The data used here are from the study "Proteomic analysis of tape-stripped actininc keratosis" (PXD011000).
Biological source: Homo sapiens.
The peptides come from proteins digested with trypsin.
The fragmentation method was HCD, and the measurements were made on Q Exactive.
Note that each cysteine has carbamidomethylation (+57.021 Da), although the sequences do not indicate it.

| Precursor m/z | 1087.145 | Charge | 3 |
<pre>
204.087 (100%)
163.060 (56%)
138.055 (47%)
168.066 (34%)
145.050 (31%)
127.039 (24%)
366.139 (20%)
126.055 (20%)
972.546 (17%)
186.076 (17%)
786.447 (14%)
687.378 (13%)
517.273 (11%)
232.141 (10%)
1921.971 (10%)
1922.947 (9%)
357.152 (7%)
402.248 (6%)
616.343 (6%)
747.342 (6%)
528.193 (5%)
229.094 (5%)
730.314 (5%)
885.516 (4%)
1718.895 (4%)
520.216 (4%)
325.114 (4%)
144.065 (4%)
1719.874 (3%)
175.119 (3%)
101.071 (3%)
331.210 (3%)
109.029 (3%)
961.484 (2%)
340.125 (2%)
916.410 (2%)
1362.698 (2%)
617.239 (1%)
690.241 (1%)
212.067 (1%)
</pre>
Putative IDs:
* NNQYN[Glycan:HexNAc2Hex7]ISVVAVDAVGR (0.90)
Modifications: an N-glycan of composition HexNAc2Hex7 on N5
Theoretical neutral mass: 3258.4033 Da
Cleavages seen: 13 of 15
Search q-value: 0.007
Protein: Desmocollin-1 (DSC1, Q08554)
Position in protein: 542-557
Precursor neutral mass: 3258.413 Da
Order taken from the database: N5-I6
Fragment assignments: 204.087 = oxonium HexNAc, 138.055 = oxonium HexNAc fragment, 168.066 = oxonium HexNAc-2H2O, 366.139 = oxonium HexHexNAc, 972.546 = y10, 186.076 = oxonium HexNAc-H2O, 786.447 = y8, 687.378 = y7, 517.273 = y5, 232.141 = y2, 1921.971 = Y1, 357.152 = b3, 402.248 = y4, 616.343 = y6, 747.342 = b6, 528.193 = oxonium Hex2HexNAc, 229.094 = b2, 730.314 = b6-NH3, 885.516 = y9, 1718.895 = Y0, 520.216 = b4, 144.065 = oxonium HexNAc fragment, 175.119 = y1, 101.071 = immonium Q, 331.210 = y3, 961.484 = Y1++, 340.125 = b3-NH3, 916.410 = b8-NH3, 212.067 = b2-NH3